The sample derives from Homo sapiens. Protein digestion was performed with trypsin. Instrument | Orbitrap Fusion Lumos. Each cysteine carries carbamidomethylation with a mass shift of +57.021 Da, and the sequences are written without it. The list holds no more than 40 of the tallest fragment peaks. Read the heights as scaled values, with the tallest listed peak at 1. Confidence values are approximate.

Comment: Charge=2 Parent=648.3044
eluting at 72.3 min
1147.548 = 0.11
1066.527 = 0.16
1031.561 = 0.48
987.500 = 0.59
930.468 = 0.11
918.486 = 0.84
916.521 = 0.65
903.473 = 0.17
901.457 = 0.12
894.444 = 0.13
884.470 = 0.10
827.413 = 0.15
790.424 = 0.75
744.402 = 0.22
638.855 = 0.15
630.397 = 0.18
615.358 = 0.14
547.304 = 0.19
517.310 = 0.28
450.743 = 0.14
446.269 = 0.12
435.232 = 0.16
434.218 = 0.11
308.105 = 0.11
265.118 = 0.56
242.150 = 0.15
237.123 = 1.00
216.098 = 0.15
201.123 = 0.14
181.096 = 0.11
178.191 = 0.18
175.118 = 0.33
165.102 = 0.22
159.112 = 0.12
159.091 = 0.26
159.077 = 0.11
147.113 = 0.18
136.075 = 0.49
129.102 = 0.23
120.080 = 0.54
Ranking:
#1 NDYDQLLCVR (prob. 0.90)
#2 FCGWEQALGAR picked at isotope +1 (prob. 0.05)
More than one peptide fits the precursor and some of the fragments.
Modifications: only the fixed ones
Calculated mass: 1294.5976 Da
Backbone bonds with an ion: 5 of 9
Protein: Intermembrane lipid transfer protein VPS13D (VPS13D, Q5THJ4)
Species: Homo sapiens
Precursor neutral mass: 1294.594 Da
Order not shown by the fragments: N1-D2, D4-L6, C8-V9
Peak identities for the first candidate: 136.075 is Imm-Y, 175.118 is y1, 434.218 is y3, 547.304 is y4, 903.473 is y7, 1066.527 is y8